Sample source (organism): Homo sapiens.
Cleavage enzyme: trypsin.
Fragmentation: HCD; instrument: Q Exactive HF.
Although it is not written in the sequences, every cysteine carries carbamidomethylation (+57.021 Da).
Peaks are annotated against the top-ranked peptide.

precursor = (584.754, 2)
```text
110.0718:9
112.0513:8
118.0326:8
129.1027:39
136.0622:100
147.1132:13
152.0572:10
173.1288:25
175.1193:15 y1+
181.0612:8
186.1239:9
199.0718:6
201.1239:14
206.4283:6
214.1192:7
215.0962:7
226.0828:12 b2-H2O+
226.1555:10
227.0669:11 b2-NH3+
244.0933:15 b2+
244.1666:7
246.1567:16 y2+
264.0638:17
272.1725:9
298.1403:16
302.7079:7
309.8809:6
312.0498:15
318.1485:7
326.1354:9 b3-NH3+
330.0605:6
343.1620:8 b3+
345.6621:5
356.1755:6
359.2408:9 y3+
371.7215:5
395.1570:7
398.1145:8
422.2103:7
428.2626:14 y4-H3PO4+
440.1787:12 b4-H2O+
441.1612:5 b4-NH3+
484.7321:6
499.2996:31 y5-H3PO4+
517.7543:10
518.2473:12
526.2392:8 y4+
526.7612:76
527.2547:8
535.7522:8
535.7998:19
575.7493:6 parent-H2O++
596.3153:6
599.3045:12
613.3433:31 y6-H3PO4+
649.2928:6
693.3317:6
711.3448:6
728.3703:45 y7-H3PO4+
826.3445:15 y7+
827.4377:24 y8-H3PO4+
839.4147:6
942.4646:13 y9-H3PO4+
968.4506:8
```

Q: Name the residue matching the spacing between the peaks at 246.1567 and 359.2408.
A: With a residue mass of 113.0841, leucine or isoleucine (L/I) matches the gap of 113.0841.

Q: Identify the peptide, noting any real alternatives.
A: QDVDNAS(+79.97)LAR (prob. 0.99)

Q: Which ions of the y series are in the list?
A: y1, y2, y3, y4 and y7.

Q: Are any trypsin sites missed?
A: No.

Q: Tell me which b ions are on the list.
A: b2 and b3.

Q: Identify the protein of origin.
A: Vimentin (VIM, P08670), residues 208 to 217.